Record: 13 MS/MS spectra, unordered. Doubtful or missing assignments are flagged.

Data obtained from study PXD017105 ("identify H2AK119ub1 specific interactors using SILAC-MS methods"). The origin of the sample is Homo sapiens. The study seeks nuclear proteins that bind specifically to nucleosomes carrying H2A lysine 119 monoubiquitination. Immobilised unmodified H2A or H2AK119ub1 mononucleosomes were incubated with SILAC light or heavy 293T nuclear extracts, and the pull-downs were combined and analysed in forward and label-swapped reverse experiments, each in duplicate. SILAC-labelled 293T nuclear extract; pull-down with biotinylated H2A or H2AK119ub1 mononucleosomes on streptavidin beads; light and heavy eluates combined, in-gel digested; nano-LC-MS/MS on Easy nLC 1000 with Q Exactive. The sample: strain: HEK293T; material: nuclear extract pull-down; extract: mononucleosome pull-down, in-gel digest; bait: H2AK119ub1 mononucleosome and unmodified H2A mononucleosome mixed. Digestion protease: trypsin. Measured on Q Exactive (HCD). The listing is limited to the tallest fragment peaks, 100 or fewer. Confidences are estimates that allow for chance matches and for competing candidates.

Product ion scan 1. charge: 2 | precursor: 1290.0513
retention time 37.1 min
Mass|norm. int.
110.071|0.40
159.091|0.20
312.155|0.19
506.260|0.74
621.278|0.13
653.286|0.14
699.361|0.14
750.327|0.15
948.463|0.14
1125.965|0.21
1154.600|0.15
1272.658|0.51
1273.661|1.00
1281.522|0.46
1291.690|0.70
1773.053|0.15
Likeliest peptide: ETVWHTNDNATSC(+57.02)DVVEDTGYR(+10.01)
Certainty: possible
Not ruled out: n/a
Neutral mass: 2578.088 Da
What each peak is:
- immonium H, 110.071
- immonium W, 159.091
- b3-H2O, 312.155
- y4, 506.260
- y5, 621.278
- y6, 750.327
- y8, 948.463
- precursor-NH3 2+, 1281.522

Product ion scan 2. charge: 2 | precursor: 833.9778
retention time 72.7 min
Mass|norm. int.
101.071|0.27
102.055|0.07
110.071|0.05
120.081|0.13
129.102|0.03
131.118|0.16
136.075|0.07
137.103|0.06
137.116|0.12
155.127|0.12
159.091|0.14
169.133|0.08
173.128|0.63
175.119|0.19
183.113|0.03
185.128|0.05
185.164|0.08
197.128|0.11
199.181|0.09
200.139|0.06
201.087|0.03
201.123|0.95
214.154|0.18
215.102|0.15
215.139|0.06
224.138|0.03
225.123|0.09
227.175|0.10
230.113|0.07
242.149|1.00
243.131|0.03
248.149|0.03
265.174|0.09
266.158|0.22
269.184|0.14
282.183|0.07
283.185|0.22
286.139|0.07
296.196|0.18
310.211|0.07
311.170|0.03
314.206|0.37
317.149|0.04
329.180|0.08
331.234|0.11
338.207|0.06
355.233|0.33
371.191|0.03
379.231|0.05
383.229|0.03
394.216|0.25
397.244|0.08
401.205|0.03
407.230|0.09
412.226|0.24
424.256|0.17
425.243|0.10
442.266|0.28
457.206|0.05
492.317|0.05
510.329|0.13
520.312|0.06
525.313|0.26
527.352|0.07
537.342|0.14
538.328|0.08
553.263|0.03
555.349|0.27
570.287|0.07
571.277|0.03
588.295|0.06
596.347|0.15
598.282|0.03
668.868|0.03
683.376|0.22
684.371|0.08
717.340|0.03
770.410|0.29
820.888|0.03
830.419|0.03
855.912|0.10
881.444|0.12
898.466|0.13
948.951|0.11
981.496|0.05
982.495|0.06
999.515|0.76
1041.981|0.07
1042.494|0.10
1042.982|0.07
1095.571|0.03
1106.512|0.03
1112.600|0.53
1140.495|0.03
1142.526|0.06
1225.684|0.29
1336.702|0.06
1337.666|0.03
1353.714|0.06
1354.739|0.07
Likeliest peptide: SLLQLITQSSALEQK(+8.01)
Certainty: confident
Not ruled out: n/a
Theoretical neutral mass: 1665.9392 Da | Species: Homo sapiens | Neutral mass: 1665.941 Da
What each peak is:
- immonium Q, 101.071
- immonium E, 102.055
- y1-H2O, 137.116
- y1, 155.127
- a2, 173.128
- b2-H2O, 183.113
- internal-AL, 185.128
- internal-IT-H2O, 197.128
- internal-LL-CO, 199.181
- b2, 201.123
- internal-LQ-CO, 214.154
- internal-IT, 215.139
- internal-LE-H2O, 225.123
- internal-LL, 227.175
- internal-TQ, 230.113
- internal-LQ, 242.149
- internal-LE, 243.131
- y2-H2O, 265.174
- y2-NH3, 266.158
- y2, 283.185
- b3-H2O, 296.196
- b3, 314.206
- internal-LLQ, 355.233
- internal-LEQ, 371.191
- y3-H2O, 394.216
- y3, 412.226
- b4-H2O, 424.256
- b4, 442.266
- y4, 525.313
- a5, 527.352
- b5-H2O, 537.342
- b5, 555.349
- y5, 596.347
- y6, 683.376
- y7, 770.410
- y8-NH3, 881.444
- y8, 898.466
- y9-NH3, 982.495
- y9, 999.515
- y10-NH3, 1095.571
- y10, 1112.600
- y11, 1225.684

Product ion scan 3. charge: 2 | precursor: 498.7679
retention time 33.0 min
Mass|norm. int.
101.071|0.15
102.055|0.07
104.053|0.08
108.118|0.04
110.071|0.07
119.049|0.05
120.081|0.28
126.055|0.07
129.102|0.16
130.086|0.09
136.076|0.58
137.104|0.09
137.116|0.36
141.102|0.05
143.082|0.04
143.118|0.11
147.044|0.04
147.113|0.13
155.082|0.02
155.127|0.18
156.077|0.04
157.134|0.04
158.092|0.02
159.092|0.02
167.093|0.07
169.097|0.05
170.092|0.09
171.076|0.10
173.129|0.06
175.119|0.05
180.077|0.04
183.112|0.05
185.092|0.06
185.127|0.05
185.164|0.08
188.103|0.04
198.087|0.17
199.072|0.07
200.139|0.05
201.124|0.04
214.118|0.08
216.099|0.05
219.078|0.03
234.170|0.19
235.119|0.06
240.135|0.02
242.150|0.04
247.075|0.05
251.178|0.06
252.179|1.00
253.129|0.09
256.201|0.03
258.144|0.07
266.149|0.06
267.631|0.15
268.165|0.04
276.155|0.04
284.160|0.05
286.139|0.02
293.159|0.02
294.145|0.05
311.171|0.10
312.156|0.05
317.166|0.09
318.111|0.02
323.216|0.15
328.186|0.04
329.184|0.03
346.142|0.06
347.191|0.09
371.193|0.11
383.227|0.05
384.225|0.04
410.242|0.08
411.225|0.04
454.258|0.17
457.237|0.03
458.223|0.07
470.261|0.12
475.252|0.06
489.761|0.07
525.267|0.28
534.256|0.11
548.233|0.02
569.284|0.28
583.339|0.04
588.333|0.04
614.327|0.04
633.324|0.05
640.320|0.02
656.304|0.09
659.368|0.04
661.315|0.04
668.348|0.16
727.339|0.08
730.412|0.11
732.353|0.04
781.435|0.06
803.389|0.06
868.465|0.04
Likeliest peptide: QSLVDMAPK(+8.01)
Certainty: confident
Not ruled out: n/a
Theoretical neutral mass: 995.5201 Da | Species: Homo sapiens | Neutral mass: 995.521 Da
What each peak is:
- a1, 101.071
- immonium M, 104.053
- y1-H2O, 137.116
- y1, 155.127
- a2, 188.103
- b2-H2O, 198.087
- b2-NH3, 199.072
- b2, 216.099
- y2-H2O, 234.170
- y2, 252.179
- b3-H2O, 311.171
- b3-NH3, 312.156
- internal-DMA, 318.111
- y3, 323.216
- internal-LVD, 328.186
- b3, 329.184
- internal-VDM, 346.142
- b4-H2O, 410.242
- b4-NH3, 411.225
- y4, 454.258
- precursor-H2O 2+, 489.761
- b5-H2O, 525.267
- y5, 569.284
- b6-H2O, 656.304
- y6, 668.348
- b7-H2O, 727.339
- y7, 781.435
- y8, 868.465

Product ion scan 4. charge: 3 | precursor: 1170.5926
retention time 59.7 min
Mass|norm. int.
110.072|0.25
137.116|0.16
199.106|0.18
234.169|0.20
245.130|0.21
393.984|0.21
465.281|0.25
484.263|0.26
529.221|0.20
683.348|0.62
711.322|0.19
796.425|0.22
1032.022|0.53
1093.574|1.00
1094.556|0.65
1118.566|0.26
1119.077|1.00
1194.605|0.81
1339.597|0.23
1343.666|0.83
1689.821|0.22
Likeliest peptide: TPK(+8.01)PVEPAASDLEPFTPTDQSVTPEAIAQGGQSK(+8.01)
Certainty: possible
Not ruled out: n/a
Neutral mass: 3508.756 Da
What each peak is:
- y1-H2O, 137.116
- b2, 199.106
- y5, 484.263
- internal-PTDQS, 529.221
- y7, 683.348
- y8, 796.425
- y11, 1093.574
- y12, 1194.605
- b13, 1343.666

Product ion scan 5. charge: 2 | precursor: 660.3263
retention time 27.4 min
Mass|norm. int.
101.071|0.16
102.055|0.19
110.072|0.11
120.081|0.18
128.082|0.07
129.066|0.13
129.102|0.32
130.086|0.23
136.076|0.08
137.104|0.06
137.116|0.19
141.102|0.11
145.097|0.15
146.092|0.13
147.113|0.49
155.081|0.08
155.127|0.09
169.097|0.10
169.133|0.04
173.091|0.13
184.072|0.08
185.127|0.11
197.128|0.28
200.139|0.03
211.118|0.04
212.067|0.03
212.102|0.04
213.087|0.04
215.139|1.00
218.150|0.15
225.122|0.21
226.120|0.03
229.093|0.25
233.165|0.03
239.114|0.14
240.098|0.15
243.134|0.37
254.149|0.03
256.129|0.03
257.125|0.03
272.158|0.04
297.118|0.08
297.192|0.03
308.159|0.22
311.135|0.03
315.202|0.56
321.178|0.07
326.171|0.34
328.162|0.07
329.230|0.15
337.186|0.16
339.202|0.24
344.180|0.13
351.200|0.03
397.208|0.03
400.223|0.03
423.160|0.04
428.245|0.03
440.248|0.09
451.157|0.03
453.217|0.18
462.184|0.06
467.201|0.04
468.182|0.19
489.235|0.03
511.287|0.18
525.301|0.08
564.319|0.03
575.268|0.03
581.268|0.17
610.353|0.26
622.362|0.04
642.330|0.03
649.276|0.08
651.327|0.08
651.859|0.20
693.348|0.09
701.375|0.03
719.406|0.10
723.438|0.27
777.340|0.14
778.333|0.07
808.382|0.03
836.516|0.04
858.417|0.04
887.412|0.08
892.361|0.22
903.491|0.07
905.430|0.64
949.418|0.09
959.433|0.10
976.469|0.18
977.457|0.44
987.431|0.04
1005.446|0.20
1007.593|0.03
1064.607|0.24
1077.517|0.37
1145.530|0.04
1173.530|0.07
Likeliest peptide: ELTAPDENIPAK with a sodium ion in place of a proton (+21.982 Da) (unlocalised)
Certainty: probable
Not ruled out: n/a
Species: Homo sapiens | Neutral mass: 1318.638 Da
What each peak is:
- a1, 102.055
- y1-H2O, 129.102
- y1-NH3, 130.086
- internal-AP-CO, 141.102
- internal-TA-CO, 145.097
- y1, 147.113
- internal-TA-H2O, 155.081
- internal-AP, 169.097
- internal-TA, 173.091
- y2-H2O, 200.139
- internal-PD, 213.087
- a2, 215.139
- y2, 218.150
- b2-H2O, 225.122
- b2, 243.134
- y3-H2O, 297.192
- y3, 315.202
- b3-H2O, 326.171
- b3, 344.180
- b4-H2O, 397.208
- y8 2+, 453.217
- y5-NH3, 525.301
- precursor-H2O 2+, 651.327
- y6, 693.348
- y7, 808.382
- y8-H2O, 887.412
- b8, 892.361
- y8, 905.430
- y9-NH3, 959.433
- y9, 976.469
- a9, 977.457
- b9-H2O, 987.431
- b9, 1005.446
- y10, 1077.517
- b11, 1173.530

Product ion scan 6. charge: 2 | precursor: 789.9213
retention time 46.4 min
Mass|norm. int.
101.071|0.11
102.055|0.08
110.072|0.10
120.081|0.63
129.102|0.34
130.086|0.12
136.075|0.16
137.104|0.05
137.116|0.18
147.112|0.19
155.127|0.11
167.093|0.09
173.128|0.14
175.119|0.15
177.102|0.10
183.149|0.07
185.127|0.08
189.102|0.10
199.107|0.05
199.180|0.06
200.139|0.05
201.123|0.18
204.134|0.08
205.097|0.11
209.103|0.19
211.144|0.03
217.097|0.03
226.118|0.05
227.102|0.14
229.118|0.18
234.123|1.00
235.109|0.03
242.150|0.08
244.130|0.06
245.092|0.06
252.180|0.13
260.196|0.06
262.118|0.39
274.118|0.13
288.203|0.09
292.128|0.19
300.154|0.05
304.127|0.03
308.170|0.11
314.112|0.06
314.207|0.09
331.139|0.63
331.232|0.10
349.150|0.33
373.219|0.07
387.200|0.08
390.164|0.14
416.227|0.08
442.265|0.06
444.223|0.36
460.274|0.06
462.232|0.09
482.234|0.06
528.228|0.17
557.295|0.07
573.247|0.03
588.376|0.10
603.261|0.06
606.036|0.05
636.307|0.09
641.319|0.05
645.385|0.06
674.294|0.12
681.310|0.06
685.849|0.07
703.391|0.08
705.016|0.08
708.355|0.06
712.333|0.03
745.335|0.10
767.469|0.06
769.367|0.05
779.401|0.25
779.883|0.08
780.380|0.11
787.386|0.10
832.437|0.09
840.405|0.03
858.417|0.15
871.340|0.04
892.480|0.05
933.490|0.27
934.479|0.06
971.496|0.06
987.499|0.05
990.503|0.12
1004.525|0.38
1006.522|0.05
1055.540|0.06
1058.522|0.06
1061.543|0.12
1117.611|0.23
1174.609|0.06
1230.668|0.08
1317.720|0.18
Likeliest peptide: (+57.02)-GFSLLATEDKEALK
Certainty: likely
Not ruled out: n/a
Neutral mass: 1577.828 Da
What each peak is:
- immonium E, 102.055
- immonium F, 120.081
- y1-H2O, 129.102
- y1-NH3, 130.086
- y1, 147.112
- internal-SL-CO, 173.128
- internal-LA, 185.127
- internal-SL, 201.123
- internal-FS-H2O, 217.097
- a2, 234.123
- internal-FS, 235.109
- internal-DK, 244.130
- y2, 260.196
- b2, 262.118
- y3-NH3, 314.207
- b3-H2O, 331.139
- y3, 331.232
- b3, 349.150
- y4-H2O, 442.265
- b4-H2O, 444.223
- y4, 460.274
- b4, 462.232
- y5, 588.376
- y6, 703.391
- b13-NH3 2+, 708.355
- y7, 832.437
- y8, 933.490
- y9-NH3, 987.499
- y9, 1004.525
- y10, 1117.611
- y12, 1317.720

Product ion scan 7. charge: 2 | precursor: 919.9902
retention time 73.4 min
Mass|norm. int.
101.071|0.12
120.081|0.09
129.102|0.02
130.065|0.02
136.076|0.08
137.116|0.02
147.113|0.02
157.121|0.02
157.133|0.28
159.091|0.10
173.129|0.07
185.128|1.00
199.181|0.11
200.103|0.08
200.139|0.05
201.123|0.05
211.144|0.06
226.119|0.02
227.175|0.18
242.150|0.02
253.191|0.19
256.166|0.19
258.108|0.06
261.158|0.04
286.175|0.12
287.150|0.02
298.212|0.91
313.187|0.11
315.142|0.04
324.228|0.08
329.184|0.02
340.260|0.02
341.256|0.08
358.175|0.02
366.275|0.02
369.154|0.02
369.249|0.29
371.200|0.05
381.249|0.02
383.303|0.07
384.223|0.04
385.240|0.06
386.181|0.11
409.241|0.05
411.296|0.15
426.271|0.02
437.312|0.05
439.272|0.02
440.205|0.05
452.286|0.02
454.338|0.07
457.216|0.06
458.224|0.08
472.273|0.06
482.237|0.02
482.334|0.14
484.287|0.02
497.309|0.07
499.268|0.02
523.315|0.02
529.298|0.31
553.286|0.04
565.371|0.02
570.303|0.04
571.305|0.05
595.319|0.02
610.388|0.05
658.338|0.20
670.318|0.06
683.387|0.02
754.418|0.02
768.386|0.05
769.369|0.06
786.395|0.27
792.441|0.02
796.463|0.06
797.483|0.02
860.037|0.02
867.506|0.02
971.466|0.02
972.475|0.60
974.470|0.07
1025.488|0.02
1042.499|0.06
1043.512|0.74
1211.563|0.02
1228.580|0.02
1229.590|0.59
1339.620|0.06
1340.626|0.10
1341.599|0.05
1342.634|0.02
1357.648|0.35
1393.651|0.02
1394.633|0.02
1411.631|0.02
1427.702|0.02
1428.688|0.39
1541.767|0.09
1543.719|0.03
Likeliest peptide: ALLLAQWAWQEGSVTR(+10.01)
Certainty: confident
Not ruled out: n/a
Theoretical neutral mass: 1837.9714 Da | Species: Homo sapiens | Neutral mass: 1837.966 Da
What each peak is:
- immonium Q, 101.071
- a2, 157.133
- immonium W, 159.091
- internal-VT-CO, 173.129
- b2, 185.128
- internal-LL-CO, 199.181
- internal-AQ, 200.103
- internal-VT, 201.123
- internal-LL, 227.175
- internal-QE, 258.108
- y2, 286.175
- internal-QW-CO, 287.150
- b3, 298.212
- internal-LAQ, 313.187
- internal-QW, 315.142
- internal-LLL, 340.260
- a4, 383.303
- y3, 385.240
- internal-AQW, 386.181
- b4, 411.296
- internal-LLAQ, 426.271
- a5, 454.338
- internal-AQWA, 457.216
- y4, 472.273
- b5, 482.334
- internal-LAQW, 499.268
- y5, 529.298
- b6, 610.388
- y6, 658.338
- y11-H2O 2+, 670.318
- y7-H2O, 768.386
- y7-NH3, 769.369
- y7, 786.395
- b7, 796.463
- b8, 867.506
- y8, 972.475
- y9, 1043.512
- y10, 1229.590
- y11-NH3, 1340.626
- y11, 1357.648
- y12, 1428.688
- y13, 1541.767

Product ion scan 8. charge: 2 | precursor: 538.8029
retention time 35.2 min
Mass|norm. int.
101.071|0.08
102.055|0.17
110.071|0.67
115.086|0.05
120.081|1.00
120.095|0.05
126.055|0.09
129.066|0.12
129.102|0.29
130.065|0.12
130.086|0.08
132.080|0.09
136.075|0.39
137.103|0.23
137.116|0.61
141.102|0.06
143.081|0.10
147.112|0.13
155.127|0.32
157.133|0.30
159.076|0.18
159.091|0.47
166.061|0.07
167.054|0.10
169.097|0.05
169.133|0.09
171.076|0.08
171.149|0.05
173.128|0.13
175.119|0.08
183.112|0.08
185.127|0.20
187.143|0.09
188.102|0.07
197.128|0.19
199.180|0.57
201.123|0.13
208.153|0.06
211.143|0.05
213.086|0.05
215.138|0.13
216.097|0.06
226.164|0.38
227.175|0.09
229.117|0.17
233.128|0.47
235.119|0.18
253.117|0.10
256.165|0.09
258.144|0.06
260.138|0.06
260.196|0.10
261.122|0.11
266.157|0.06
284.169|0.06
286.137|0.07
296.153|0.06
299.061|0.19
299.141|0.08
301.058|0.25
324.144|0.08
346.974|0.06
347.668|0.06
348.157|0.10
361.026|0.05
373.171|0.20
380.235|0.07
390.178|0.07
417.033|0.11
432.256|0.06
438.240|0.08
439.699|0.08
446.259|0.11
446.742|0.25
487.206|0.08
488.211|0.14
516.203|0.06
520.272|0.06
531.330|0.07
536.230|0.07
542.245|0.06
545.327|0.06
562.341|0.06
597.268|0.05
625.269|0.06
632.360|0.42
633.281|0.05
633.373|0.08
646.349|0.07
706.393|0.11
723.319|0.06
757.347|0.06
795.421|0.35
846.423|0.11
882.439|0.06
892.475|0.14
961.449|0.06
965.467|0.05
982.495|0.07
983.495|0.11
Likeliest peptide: IAPYSVE(+57.02)IK
Certainty: probable
Not ruled out: n/a
Theoretical neutral mass: 1075.5914 Da | Species: Homo sapiens | Neutral mass: 1075.591 Da
What each peak is:
- y1-H2O, 129.102
- y1-NH3, 130.086
- immonium Y, 136.075
- y1, 147.112
- a2, 157.133
- b2, 185.127
- y2, 260.196
- y3, 446.259
- y7 2+, 446.742
- y4, 545.327
- y5, 632.360
- y6, 795.421
- y7, 892.475

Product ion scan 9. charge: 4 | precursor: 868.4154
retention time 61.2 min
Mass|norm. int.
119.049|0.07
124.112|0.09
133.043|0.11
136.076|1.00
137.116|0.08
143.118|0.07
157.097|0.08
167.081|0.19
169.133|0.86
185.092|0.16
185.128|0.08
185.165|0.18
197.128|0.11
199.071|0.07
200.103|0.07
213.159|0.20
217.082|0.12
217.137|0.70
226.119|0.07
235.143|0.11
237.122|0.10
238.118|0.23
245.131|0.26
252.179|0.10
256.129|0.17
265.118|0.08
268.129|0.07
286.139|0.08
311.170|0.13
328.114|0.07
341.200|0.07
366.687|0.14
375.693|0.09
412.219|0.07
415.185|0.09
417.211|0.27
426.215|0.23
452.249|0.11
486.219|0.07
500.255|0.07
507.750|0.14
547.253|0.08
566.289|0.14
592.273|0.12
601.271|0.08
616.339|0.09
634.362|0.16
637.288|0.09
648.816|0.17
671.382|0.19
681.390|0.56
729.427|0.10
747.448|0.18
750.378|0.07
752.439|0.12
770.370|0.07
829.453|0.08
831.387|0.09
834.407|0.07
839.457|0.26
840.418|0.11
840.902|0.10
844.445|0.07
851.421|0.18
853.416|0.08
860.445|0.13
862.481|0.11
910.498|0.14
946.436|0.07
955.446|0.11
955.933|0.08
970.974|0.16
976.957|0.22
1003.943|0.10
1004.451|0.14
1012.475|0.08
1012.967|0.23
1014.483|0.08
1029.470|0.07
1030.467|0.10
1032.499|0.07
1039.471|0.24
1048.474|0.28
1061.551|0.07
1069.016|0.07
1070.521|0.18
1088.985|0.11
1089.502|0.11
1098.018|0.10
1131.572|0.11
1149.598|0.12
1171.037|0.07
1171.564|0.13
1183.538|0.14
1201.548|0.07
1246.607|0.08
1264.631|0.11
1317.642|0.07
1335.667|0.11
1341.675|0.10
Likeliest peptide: LMPSAPVNTTTYVADTESEQADTWDLSER(+10.01)PK(+8.01)
Certainty: probable
Not ruled out: n/a
Theoretical neutral mass: 3469.6314 Da | Species: Homo sapiens | Neutral mass: 3469.632 Da
What each peak is:
- immonium Y, 136.076
- y1-H2O, 137.116
- a2, 217.137
- internal-PSA-H2O, 238.118
- b2, 245.131
- y2, 252.179
- internal-PSA, 256.129
- internal-VAD, 286.139
- internal-PVN, 311.170
- internal-PVNT, 412.219
- internal-PSAPV, 452.249
- b5, 500.255
- y9-H2O 2+, 566.289
- y5, 634.362
- y6-H2O, 729.427
- y6, 747.448
- y14-H2O 2+, 831.387
- y14 2+, 840.418
- y7, 862.481
- y16-H2O 2+, 946.436
- y16 2+, 955.446
- y17-H2O 2+, 1003.943
- y17-NH3 2+, 1004.451
- y17 2+, 1012.967
- y18-H2O 2+, 1039.471
- y18 2+, 1048.474
- y19-NH3 2+, 1089.502
- y19 2+, 1098.018
- y9-H2O, 1131.572
- y9, 1149.598
- y20-NH3 2+, 1171.037
- y10-H2O, 1246.607
- y10, 1264.631
- y11-H2O, 1317.642
- y11, 1335.667

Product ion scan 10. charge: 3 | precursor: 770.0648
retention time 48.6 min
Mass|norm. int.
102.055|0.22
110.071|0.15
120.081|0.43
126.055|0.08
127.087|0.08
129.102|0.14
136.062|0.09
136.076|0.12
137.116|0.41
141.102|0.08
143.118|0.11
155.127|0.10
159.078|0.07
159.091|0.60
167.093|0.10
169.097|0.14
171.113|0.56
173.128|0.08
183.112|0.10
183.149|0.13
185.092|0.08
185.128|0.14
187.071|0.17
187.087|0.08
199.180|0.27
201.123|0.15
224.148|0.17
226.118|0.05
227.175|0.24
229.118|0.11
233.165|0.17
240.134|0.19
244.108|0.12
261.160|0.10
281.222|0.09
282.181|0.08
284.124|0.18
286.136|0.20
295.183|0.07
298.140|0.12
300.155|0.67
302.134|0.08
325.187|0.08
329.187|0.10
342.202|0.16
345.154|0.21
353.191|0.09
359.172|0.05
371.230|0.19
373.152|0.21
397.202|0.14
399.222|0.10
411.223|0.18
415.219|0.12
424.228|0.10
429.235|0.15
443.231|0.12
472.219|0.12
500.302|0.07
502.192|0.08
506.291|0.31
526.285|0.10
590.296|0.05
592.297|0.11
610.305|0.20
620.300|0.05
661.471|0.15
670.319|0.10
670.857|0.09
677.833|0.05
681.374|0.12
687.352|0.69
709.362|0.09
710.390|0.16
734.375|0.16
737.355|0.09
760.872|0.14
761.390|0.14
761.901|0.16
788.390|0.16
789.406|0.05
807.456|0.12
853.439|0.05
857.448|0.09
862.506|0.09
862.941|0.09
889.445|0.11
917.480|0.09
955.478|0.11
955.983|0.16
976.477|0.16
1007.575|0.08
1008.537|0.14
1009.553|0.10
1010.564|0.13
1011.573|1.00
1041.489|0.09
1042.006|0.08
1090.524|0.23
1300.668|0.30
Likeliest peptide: IGEVWASK(+8.01)EPINSTTPFNSSK(+8.01)
Certainty: confident
Not ruled out: n/a
Theoretical neutral mass: 2307.1718 Da | Species: Homo sapiens | Neutral mass: 2307.173 Da
What each peak is:
- immonium E, 102.055
- immonium F, 120.081
- y1-H2O, 137.116
- a2, 143.118
- y1, 155.127
- immonium W, 159.091
- b2, 171.113
- y2-H2O, 224.148
- internal-GEV, 286.136
- internal-ASK(+8.01), 295.183
- b3, 300.155
- internal-PIN, 325.187
- y3, 329.187
- internal-WAS, 345.154
- internal-SK(+8.01)E, 353.191
- internal-PFN, 359.172
- a4, 371.230
- b4, 399.222
- internal-ASK(+8.01)E, 424.228
- y4, 443.231
- internal-GEVW, 472.219
- y5, 590.296
- y6-NH3, 670.319
- y6, 687.352
- y7, 788.390
- y16-H2O 2+, 853.439
- y8, 889.445
- y17 2+, 955.478
- y17 2+ isotope, 955.983
- y9, 976.477
- b9, 1008.537
- y10, 1090.524
- y12, 1300.668

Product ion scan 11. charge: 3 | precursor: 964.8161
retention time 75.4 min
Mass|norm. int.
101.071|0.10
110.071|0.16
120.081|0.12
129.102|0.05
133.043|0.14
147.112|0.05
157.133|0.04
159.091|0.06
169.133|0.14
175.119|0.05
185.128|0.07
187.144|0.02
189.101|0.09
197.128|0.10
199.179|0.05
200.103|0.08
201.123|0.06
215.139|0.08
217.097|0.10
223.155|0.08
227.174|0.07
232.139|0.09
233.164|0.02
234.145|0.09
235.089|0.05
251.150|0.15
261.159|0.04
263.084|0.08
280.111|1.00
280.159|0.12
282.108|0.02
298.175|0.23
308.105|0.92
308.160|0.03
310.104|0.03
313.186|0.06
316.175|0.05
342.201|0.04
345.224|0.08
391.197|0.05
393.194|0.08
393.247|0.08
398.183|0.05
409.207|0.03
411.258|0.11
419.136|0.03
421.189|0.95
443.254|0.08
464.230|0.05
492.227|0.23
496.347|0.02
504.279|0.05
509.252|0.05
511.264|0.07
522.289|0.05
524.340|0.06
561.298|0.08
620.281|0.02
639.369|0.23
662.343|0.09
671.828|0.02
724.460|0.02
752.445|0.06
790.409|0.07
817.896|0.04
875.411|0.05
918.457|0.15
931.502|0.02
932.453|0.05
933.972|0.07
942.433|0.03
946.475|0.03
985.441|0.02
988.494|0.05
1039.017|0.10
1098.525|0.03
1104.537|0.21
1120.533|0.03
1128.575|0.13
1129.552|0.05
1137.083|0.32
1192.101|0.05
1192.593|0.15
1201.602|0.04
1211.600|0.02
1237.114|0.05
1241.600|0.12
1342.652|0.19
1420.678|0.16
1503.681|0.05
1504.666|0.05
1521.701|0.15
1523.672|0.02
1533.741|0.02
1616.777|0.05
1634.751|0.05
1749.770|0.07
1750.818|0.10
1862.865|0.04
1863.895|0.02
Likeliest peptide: no confident match
Neutral mass: 2891.426 Da

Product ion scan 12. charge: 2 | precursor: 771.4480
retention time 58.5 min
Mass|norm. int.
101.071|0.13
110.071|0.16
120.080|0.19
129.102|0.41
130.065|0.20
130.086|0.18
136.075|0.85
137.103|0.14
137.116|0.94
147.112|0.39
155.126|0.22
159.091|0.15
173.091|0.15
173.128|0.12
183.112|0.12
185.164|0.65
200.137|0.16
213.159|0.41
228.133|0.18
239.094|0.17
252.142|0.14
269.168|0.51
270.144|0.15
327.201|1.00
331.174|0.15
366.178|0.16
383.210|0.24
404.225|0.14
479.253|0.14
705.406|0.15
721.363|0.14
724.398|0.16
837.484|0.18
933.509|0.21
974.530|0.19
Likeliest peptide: LVNLQHLDLLNNK(+8.01)
Certainty: confident
Not ruled out: n/a
Theoretical neutral mass: 1540.8817 Da | Species: Homo sapiens | Neutral mass: 1540.881 Da
What each peak is:
- immonium Q, 101.071
- immonium H, 110.071
- y1-H2O, 137.116
- y1, 155.126
- a2, 185.164
- internal-NL-CO, 200.137
- b2, 213.159
- internal-NL, 228.133
- y2-NH3, 252.142
- y2, 269.168
- b3, 327.201
- internal-HLD, 366.178
- y3, 383.210
- b6, 705.406
- y6, 724.398
- y7, 837.484
- b8, 933.509

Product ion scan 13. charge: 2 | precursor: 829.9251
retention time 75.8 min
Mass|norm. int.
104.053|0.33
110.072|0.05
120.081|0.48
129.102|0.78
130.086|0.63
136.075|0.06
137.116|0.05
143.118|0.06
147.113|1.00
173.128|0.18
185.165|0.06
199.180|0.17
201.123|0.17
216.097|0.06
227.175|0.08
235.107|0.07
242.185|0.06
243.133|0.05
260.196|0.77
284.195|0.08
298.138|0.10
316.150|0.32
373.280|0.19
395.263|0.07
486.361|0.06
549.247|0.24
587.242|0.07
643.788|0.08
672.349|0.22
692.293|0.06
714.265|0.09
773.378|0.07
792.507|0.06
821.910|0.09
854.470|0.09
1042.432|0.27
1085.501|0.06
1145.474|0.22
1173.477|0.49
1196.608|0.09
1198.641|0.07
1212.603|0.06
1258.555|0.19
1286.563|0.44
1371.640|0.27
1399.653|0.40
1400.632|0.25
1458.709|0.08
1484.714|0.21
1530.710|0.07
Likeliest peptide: LSDFNDITNMLLLK, carrying a sodium ion in place of a proton (+21.982 Da) at an undetermined site
Certainty: probable
Not ruled out: n/a
Species: Homo sapiens | Neutral mass: 1657.836 Da
What each peak is:
- immonium M, 104.053
- immonium F, 120.081
- y1-H2O, 129.102
- y1-NH3, 130.086
- y1, 147.113
- a2, 173.128
- internal-LL-CO, 199.180
- b2, 201.123
- internal-TN, 216.097
- internal-LL, 227.175
- y2-H2O, 242.185
- y2, 260.196
- b3-H2O, 298.138
- b3, 316.150
- y3, 373.280
- y4, 486.361
- y11 2+, 672.349
- b6, 714.265
- y13 2+, 773.378
- b9, 1042.432
- b10, 1173.477
- y10, 1196.608
- b11, 1286.563
- b12, 1399.653
- y12, 1458.709